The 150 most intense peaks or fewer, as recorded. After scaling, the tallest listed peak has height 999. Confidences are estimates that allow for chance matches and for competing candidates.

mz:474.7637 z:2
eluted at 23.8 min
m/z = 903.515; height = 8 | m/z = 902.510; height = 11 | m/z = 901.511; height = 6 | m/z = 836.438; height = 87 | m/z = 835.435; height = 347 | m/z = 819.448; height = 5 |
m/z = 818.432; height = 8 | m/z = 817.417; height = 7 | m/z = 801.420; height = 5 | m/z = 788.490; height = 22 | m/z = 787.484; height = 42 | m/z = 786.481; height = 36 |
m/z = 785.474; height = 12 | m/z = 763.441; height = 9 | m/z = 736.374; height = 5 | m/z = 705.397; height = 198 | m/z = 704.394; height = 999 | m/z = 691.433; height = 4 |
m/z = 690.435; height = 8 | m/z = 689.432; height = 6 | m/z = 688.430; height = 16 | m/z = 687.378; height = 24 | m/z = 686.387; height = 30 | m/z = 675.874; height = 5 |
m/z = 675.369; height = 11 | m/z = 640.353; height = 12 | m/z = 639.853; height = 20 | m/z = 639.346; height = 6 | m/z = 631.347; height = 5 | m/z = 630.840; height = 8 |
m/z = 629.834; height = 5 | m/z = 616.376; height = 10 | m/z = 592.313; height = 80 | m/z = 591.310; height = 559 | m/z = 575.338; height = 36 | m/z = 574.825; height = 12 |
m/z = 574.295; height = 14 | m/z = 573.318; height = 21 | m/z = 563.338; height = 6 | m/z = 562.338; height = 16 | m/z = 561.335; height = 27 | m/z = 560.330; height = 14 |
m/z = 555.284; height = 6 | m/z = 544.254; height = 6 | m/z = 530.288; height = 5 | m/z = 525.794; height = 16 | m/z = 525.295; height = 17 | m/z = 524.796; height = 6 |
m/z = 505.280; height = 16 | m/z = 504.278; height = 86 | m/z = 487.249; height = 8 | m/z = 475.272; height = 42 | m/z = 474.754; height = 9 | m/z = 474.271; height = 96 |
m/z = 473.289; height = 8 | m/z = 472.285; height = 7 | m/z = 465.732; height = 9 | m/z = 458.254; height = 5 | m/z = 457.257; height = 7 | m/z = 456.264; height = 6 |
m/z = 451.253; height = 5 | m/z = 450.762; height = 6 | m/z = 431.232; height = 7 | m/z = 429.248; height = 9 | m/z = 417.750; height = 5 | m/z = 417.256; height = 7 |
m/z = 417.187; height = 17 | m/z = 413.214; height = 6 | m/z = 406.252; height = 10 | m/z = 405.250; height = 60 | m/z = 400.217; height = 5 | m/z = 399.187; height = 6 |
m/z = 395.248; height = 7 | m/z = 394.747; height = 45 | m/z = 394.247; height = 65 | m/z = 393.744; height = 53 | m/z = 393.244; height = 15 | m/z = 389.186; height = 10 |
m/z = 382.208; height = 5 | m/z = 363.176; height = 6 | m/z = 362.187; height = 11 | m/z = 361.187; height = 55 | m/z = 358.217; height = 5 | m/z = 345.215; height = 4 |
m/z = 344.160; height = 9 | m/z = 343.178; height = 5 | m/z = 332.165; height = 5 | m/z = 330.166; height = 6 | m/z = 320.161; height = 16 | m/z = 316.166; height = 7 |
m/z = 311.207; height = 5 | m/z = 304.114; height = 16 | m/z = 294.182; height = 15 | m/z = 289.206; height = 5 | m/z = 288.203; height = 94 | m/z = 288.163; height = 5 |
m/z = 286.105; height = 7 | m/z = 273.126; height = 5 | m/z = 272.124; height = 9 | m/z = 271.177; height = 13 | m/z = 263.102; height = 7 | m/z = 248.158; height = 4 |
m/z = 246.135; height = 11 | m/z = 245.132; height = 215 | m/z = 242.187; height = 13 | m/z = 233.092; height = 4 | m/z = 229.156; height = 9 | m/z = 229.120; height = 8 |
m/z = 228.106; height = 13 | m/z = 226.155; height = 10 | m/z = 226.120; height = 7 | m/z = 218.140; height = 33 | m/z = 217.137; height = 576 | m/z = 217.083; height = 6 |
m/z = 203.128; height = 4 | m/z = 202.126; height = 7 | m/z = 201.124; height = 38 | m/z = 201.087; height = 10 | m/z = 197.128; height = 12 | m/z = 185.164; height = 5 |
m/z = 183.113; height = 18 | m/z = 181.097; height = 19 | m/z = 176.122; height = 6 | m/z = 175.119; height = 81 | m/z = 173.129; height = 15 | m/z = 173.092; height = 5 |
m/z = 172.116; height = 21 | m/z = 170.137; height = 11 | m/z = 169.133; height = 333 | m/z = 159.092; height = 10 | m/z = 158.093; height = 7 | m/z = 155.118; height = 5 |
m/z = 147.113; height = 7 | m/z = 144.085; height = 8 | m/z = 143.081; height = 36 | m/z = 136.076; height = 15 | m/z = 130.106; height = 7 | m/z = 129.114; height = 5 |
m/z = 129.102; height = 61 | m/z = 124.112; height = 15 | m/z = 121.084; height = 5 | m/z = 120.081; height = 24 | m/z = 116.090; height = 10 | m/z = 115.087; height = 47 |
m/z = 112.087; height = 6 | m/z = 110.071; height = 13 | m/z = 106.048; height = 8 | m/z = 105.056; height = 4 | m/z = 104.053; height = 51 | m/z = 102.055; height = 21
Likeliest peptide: IMISSELR (firm)
Modified residues: none
Precursor error: +1.9 ppm
Explained intensity: 65%
Source protein: D-ribose pyranase (Amuc_2159, B2UPT8)
Location: 89-96
Precursor neutral mass: 947.513 Da
Interpreted peaks: 102.055 (Imm-E); 104.053 (Imm-M); 105.056 (Imm-M iso1); 112.087 (Imm-R-NH3); 129.114 (Imm-R); 158.093 (y(1)-NH3+); 173.129 (internal IS-CO); 175.119 (y(1)+); 176.122 (y(1)+ iso1); 183.113 (internal IS-H2O); 201.124 (internal IS); 202.126 (internal IS iso1); 217.083 (internal SE); 217.137 (a(2)+); 218.140 (a(2)+ iso1); 245.132 (b(2)+); 246.135 (b(2)+ iso1); 271.177 (y(2)-NH3+); 286.105 (internal SSE-H2O); 288.203 (y(2)+); 289.206 (y(2)+ iso1); 304.114 (internal SSE); 330.166 (internal SEL); 332.165 (internal MIS); 358.217 (b(3)+); 400.217 (y(3)-NH3+); 487.249 (y(4)-NH3+); 504.278 (y(4)+); 505.280 (y(4)+ iso1); 591.310 (y(5)+); 592.313 (y(5)+ iso1); 686.387 (y(6)-H2O+); 704.394 (y(6)+); 705.397 (y(6)+ iso1); 817.417 (y(7)-H2O+); 835.435 (y(7)+); 836.438 (y(7)+ iso1)
Another precursor seems to contribute: AAEVFDPKAWKR, 3+, precursor 473.26. Ions: 143.081 (b(2)+); 272.124 (b(3)+); 560.330 (y(4)+); 688.430 (y(5)+); 785.474 (y(6)+)

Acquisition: The sample analysed here came from Akkermansia muciniphila ATCC BAA-835. Experimental condition: strain: MucT (ATCC BAA-835); material: cells; medium: basal medium; treatment: vehicle control; time: 12 h. Enzymatic digestion was performed using trypsin. Tandem mass spectra were obtained on Orbitrap Exploris 480 by means of HCD fragmentation.